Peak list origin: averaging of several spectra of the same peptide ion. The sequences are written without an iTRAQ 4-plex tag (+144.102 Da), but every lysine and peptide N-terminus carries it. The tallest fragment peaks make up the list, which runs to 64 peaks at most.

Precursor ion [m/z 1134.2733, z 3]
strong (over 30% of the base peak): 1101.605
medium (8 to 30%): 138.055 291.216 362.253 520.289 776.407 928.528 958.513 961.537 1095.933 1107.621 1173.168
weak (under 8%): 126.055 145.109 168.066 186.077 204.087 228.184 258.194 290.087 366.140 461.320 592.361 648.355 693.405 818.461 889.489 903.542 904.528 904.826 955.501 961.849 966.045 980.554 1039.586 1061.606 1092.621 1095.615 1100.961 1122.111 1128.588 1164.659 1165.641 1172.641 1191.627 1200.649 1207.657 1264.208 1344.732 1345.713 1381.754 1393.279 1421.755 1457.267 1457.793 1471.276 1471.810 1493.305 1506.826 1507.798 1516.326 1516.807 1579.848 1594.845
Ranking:
1. LFDQQLS[+79.9663]PGLRPRPQVPGEASPITMVAK (99%)
Mods: phosphorylation on S7
Molecular formula: C143[13C]6H247N40[15N]2O44PS
Monoisotopic mass: 3399.7982 Da
Share of listed intensity explained: 39%
Backbone bonds with an ion: 15 of 27
Species: Mus musculus
Stretches of unproven order: F2-D3, P8-L10, P12-V16, P17-E19, A20-S21, P22-I23
Peak labels:
y21^2+	1173.168
y1	291.216
b7-H3PO4	958.513
y2	362.253
b3	520.289
y17^2+	961.537
b5	776.407
tag ion	145.109
y3	461.320
b27-H3PO4^2+	1506.826
y18^2+	1039.586
y9	1061.606
y7	903.542
y12	1344.732
y21-NH3^2+	1164.659
b21-H3PO4^2+	1200.649
y5	693.405
y4	592.361
b6	889.489
b25-H3PO4^2+	1421.755
parent-NH3^3+	1128.588
b1	258.194
b23-H2O^2+	1345.713
y23-H3PO4^2+	1264.208
y10-H2O	1172.641

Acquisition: The specimen is from Mus musculus. The experiment used HCD for fragmentation.